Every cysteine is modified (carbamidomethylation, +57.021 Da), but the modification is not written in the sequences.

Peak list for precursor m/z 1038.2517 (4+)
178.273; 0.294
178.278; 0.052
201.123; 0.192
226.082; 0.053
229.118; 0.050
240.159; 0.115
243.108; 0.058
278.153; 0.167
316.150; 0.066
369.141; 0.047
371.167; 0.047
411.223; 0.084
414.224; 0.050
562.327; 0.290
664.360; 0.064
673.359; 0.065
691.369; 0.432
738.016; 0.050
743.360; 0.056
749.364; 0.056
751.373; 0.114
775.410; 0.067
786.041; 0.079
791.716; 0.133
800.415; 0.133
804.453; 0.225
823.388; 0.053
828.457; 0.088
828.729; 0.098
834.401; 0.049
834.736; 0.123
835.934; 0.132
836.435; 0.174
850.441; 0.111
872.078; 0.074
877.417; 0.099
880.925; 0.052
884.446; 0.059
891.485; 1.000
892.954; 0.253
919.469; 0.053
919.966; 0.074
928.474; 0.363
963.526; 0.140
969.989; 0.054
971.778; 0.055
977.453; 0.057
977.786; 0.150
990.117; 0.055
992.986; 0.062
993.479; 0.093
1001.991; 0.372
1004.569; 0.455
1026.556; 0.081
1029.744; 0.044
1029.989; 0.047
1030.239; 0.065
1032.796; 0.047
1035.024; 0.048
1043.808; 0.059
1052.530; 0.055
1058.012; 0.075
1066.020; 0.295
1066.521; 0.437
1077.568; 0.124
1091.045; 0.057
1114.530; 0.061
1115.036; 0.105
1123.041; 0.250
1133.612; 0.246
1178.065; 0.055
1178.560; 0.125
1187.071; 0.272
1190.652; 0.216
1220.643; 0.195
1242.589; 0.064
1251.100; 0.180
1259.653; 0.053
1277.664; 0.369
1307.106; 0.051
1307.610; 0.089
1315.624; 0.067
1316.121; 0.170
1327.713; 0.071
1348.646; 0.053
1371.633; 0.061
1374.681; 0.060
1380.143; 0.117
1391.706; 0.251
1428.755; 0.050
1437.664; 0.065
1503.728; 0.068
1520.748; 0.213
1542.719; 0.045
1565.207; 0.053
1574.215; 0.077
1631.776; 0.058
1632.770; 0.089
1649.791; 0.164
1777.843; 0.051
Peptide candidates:
* DISIANHVINIHTGNANAM(+15.99)QNQQEENGSEISIEKMKR (prob. 99%)
Modifications: oxidation on M19 | Error: -4.6 ppm | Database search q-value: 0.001 | Organism: Saccharomyces cerevisiae | Neutral mass: 4148.978 Da | Order not fixed by the main ion series: D1-I2, I4-H7, G14-N15, N26-G27, S28-R37
Labelled peaks: 201.123 (a2); 229.118 (b2); 243.108 (QN internal); 316.150 (b3); 371.167 (QNQ internal); 411.223 (b4-18); 664.360 (b12^2); 751.373 (b7); 791.716 (b22^3); 800.415 (b15^2); 834.401 (b23^3); 834.736 (b23^3 13C); 835.934 (b16^2); 836.435 (b16^2 13C); 850.441 (b8); 877.417 (b24^3); 880.925 (y15-17^2); 884.446 (b17-17^2); 892.954 (b17^2); 919.469 (b18-18^2); 919.966 (b18-17^2); 928.474 (b18^2); 963.526 (b9); 977.453 (b27^3); 977.786 (b27^3 13C); 992.986 (b19-18^2); 993.479 (b19-17^2); 1001.991 (b19^2); 1066.020 (b20^2); 1066.521 (b20^2 13C); 1077.568 (b10); 1114.530 (b21-17^2); 1115.036 (b21-17^2 13C); 1123.041 (b21^2); 1178.065 (b22-18^2); 1178.560 (b22-17^2); 1187.071 (b22^2); 1190.652 (b11); 1242.589 (b23-17^2); 1251.100 (b23^2); 1307.106 (b24-17^2); 1307.610 (b24-17^2 13C); 1315.624 (b24^2); 1316.121 (b24^2 13C); 1327.713 (b12); 1371.633 (b25-17^2); 1380.143 (b25^2); 1428.755 (b13); 1565.207 (b29-17^2)

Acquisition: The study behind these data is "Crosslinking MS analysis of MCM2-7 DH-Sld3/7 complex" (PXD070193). Organism of origin: Saccharomyces cerevisiae. Experimental condition: run type: fraction series; material: purified MCM2-7 double hexamer-Sld3/Sld7 protein complex; treatment: BS3 crosslinking; dose: 5 mM BS3; extract: tryptic peptides, size exclusion enriched crosslinked peptides; fraction: SEC fraction 6. Proteolytic enzyme: trypsin. Run on Orbitrap Fusion Lumos.